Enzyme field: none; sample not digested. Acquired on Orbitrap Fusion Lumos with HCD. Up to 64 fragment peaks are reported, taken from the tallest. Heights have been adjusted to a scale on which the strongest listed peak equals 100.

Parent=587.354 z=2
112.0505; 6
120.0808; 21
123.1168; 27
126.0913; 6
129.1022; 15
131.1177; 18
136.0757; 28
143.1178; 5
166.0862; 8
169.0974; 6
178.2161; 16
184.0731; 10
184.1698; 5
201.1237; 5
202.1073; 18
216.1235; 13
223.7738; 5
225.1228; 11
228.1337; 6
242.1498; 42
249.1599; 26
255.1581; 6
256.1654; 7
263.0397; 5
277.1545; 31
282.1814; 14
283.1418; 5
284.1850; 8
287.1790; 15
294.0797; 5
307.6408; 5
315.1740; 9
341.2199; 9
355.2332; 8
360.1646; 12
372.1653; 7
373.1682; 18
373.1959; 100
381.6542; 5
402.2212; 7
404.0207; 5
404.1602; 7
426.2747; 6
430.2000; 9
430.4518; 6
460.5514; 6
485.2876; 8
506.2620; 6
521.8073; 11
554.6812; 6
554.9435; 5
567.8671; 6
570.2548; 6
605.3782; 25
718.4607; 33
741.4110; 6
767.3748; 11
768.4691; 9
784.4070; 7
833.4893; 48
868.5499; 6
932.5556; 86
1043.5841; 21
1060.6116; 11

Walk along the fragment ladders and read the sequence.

The neutral mass is 1172.693 Da for the 2+ precursor at m/z 587.354.

From the C-terminus, the y series, with water plus one proton (19.018) as its origin:
y1 166.0862: +147.0684 = F
y? 605.3782: +439.2920 = a stretch of undetermined residues
y? 718.4607: +113.0825 = L/I
y? 833.4893: +115.0286 = D
y? 932.5556: +99.0663 = V
y? 1060.6116: +128.0560 = Q
What remains between the final y ion and the whole peptide (MH+)? 113.09 = L/I

Stepping through the b ions from the N-terminus, beginning from a proton (1.007):
b2 242.1498: +241.1425 = a gap that could be L/I + Q
b3 341.2199: +99.0701 = V

That gives LQVDL[439.2920 Da]F; these steps do not settle the rest. L = Leu or Ile.

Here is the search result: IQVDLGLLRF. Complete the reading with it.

The gap of 439.2920 is GLLR, calculated 439.291.
The peptide's calculated mass is 1172.692 Da.

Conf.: secure, 99%
Interpreted peaks:
mz,ion
120.0808,F immonium
166.0862,y1
225.1228,b2-NH3
242.1498,b2
341.2199,b3
521.8073,y9-H2O²⁺
605.3782,y5
718.4607,y6
833.4893,y7
932.5556,y8
1043.5841,y9-NH3
1060.6116,y9